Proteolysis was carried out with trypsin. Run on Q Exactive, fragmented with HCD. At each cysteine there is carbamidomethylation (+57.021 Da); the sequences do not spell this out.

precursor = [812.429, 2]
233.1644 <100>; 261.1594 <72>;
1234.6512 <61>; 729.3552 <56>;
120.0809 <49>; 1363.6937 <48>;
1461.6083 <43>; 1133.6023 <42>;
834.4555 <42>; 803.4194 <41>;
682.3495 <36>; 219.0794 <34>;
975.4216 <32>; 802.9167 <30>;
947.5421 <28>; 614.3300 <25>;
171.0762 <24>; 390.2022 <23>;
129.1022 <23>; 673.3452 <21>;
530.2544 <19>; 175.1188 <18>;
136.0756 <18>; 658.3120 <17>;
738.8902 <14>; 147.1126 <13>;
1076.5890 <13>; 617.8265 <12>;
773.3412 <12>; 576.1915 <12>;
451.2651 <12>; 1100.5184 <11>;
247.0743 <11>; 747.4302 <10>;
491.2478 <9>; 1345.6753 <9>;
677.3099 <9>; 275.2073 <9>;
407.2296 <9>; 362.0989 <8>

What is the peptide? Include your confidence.
FLETGELSTEELKK
Confidence: confident, 99%

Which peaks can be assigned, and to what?
233.16 [a2], 261.16 [b2], 1234.65 [y11], 120.08 [immonium F], 1363.69 [y12], 1133.60 [y10], 834.46 [y7], 803.42 [precursor-H2O 2+], 682.35 [y12 2+], 947.54 [y8], 390.20 [b3], 129.10 [y1-H2O], 673.35 [y12-H2O 2+], 530.25 [b5-H2O], 738.89 [y13 2+], 147.11 [y1], 1076.59 [y9], 617.83 [y11 2+], 747.43 [y6], 491.25 [b4], 1345.68 [y12-H2O], 677.31 [b6], 275.21 [y2]

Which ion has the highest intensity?
m/z 233.1644 = a2; the first 2 residues (FL), charge 1+, minus CO.

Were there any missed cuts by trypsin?
Cleavage was missed after K13, for a total of 1.

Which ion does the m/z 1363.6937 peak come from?
The peak at m/z 1363.6937 belongs to y12, i.e. the last 12 residues (ETGELSTEELKK), charge 1+.

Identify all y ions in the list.
y1, y2, y6, y7, y8, y9, y10, y11, y12 and y13.